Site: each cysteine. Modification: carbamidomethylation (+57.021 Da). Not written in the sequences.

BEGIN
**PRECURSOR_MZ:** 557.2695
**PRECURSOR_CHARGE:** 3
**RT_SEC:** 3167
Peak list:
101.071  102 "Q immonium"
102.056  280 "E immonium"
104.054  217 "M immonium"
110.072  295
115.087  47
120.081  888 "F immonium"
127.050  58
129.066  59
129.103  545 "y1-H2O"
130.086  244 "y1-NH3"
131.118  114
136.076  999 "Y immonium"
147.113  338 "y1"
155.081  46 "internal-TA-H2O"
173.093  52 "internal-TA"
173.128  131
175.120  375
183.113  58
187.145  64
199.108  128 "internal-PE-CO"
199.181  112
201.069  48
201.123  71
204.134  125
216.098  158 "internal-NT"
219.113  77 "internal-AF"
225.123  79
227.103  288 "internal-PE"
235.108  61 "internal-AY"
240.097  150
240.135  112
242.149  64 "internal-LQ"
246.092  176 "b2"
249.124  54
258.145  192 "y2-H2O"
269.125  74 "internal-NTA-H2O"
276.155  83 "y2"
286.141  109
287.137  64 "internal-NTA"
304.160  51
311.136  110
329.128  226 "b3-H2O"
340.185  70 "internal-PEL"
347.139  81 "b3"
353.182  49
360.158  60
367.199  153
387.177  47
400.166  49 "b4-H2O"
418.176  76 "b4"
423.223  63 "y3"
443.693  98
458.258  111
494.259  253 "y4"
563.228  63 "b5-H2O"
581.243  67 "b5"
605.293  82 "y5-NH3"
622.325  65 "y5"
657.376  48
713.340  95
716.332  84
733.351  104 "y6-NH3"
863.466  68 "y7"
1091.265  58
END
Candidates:
1. MNTAYPELQQAFEK, almost certain
Chemical formula: C74H112N18O24S; Calculated mass: 1668.7818 Da; Precursor mass error: +2.9 ppm; Share of listed intensity explained: 68%; Backbone bonds with an ion: 10 of 13; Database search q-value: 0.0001; Neutral mass: 1668.787 Da

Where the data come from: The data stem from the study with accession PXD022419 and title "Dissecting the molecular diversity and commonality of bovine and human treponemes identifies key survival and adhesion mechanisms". Recorded for this sample: material: cell pellet. Proteins were cut into peptides with trypsin. Measured on Q Exactive.